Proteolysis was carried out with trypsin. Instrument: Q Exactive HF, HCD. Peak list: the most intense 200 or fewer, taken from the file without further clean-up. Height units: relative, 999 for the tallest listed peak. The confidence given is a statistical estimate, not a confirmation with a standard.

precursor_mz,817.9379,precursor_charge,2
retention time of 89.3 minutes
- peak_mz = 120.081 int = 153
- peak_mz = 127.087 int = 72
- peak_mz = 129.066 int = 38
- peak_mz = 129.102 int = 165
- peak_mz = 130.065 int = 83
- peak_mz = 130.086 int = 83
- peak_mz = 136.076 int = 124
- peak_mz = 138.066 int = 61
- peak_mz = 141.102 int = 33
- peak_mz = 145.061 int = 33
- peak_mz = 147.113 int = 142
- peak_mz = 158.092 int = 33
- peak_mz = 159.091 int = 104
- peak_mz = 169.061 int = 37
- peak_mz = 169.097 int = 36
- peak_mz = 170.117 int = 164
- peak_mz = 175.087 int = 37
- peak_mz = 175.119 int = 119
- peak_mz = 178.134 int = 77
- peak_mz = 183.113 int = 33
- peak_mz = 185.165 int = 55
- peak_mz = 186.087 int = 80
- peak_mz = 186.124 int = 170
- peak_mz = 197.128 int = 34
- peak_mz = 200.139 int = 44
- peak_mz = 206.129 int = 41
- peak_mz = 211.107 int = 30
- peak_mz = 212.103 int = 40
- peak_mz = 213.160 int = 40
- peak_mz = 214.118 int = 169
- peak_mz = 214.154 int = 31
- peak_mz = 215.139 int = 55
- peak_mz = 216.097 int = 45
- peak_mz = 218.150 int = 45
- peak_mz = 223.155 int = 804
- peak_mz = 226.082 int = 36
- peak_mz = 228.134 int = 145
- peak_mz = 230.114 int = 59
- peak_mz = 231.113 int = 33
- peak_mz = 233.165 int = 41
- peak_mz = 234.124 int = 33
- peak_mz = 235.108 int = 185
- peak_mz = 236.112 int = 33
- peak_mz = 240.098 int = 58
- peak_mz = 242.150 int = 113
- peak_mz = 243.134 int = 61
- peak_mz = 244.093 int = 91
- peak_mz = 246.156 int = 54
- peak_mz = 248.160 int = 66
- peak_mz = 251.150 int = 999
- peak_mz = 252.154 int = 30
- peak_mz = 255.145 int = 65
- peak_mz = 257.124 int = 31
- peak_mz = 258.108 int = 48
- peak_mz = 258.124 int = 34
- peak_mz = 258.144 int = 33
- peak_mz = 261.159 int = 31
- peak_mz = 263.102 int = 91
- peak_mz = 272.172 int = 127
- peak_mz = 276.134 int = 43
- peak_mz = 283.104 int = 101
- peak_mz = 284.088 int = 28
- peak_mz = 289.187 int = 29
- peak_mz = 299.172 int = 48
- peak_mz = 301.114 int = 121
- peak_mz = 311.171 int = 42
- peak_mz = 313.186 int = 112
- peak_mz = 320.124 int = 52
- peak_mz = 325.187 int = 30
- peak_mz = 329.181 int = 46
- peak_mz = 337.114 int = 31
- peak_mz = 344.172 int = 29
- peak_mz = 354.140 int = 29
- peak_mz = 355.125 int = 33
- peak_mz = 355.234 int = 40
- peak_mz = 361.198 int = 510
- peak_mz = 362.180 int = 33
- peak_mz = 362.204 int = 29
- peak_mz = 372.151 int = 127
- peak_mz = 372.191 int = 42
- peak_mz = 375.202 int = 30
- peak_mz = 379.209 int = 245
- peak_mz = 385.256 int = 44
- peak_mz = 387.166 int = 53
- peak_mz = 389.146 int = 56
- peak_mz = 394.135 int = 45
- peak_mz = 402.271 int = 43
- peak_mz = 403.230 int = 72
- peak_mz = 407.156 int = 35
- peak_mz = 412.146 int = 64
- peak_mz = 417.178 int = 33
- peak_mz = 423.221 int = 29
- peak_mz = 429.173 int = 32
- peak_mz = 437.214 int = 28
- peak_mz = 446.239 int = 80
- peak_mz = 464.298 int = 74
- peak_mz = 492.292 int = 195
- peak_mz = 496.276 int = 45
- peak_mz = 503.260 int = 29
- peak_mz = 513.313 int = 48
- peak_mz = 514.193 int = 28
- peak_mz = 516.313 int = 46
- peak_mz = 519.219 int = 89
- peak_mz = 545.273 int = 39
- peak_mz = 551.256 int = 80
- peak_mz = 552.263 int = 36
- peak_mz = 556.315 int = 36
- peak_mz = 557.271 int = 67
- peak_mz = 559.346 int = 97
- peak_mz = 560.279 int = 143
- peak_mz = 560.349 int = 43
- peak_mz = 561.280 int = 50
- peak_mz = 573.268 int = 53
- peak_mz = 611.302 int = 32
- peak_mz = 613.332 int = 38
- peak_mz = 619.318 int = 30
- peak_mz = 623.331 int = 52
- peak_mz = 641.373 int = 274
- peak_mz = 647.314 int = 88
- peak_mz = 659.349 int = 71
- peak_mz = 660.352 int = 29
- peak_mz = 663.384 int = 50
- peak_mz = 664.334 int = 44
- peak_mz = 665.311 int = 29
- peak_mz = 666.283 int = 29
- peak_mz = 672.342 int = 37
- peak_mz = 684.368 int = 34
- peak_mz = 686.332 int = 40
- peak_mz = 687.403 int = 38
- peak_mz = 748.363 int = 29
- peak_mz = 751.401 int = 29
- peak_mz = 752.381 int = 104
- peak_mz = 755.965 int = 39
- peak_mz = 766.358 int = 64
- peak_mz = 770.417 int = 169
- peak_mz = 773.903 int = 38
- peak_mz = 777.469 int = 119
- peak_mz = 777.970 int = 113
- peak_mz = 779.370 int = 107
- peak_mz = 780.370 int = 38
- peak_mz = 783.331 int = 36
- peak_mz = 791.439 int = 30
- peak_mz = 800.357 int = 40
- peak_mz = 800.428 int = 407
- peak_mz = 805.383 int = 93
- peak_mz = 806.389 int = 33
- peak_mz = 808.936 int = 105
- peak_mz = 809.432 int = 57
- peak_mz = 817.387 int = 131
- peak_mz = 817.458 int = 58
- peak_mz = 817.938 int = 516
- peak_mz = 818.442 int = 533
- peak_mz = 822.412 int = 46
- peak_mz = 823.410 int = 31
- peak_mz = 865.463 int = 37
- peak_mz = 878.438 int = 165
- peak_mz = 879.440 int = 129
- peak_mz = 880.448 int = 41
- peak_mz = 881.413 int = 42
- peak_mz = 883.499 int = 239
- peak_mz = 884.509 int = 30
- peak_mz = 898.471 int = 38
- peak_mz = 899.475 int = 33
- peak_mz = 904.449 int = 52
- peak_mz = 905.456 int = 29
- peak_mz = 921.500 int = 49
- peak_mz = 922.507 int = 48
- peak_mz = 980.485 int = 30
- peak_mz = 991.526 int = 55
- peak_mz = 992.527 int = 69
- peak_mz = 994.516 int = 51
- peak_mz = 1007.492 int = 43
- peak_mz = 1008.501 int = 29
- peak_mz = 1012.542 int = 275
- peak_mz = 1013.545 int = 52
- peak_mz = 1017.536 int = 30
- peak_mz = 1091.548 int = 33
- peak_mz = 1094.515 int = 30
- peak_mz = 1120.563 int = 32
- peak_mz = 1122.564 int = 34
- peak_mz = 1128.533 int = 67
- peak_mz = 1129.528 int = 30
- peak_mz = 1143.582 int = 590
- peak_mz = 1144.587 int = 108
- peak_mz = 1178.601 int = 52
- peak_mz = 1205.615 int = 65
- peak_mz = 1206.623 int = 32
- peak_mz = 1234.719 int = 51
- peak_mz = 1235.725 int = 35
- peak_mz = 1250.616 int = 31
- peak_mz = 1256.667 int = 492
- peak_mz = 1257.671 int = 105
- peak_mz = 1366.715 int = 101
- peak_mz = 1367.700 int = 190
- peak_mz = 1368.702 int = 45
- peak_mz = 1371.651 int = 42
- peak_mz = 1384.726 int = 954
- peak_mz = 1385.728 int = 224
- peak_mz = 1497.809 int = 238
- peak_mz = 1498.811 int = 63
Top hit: no peptide assigned
Observed mass: 1633.861 Da